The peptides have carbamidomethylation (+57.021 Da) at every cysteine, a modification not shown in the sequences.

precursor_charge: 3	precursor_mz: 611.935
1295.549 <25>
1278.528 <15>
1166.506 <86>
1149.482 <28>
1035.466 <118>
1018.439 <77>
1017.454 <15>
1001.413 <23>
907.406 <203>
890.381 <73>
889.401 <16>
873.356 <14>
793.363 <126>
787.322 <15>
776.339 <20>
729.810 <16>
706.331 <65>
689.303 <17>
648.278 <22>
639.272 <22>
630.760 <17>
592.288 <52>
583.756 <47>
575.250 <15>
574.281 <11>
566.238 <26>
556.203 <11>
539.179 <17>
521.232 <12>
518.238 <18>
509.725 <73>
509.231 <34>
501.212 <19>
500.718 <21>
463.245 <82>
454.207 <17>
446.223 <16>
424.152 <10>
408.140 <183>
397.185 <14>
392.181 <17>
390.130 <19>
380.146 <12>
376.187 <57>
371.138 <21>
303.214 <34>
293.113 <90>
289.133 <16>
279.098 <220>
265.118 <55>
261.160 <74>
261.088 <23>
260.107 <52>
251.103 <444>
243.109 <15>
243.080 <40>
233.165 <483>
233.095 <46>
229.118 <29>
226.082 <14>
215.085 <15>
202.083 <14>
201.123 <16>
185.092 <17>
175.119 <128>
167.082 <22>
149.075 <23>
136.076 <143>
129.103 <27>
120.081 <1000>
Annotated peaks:
y1: 175.119
y2: 303.214
y3: 463.245
y4: 592.288
y5: 706.331
y6: 793.363
y6++: 397.185
y7: 907.406
y7++: 454.207
y8: 1035.466
y8++: 518.238
y9: 1166.506
y9++: 583.756
y10: 1295.549
y10++: 648.278
y11++: 729.810
y12++: 787.322
b2: 261.160
b3: 376.187
y3-NH3: 446.223
y4-H2O: 574.281
y5-NH3: 689.303
y6-NH3: 776.339
y7-H2O: 889.401
y7-NH3: 890.381
y8-H2O: 1017.454
y8-NH3: 1018.439
y8-H2O++: 509.231
y8-NH3++: 509.725
y9-NH3: 1149.482
y10-NH3: 1278.528
y10-H2O++: 639.272
a2: 233.165
int(LD-CO): 201.123
int(NS): 202.083
int(LD): 229.118
int(EM-CO): 233.095
int(EM-H2O): 243.080
int(QN): 243.109
int(DY-CO): 251.103
int(MQ): 260.107
int(EM): 261.088
int(YE-CO): 265.118
int(DY): 279.098
int(CK): 289.133
int(YE): 293.113
int(DYE-H2O): 390.130
int(LDY): 392.181
int(DYE): 408.140
int(YEM): 424.152
int(DYEM): 539.179
immonium F: 120.081
immonium Y: 136.076
Top candidate: FLDYEMQNSNECKR
Assignment confidence: very high, 99%
Molecular formula: C76H116N22O27S2 | Calculated monoisotopic mass: 1832.7822 Da

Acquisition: Frag. method: HCD. Source: synthetic peptides.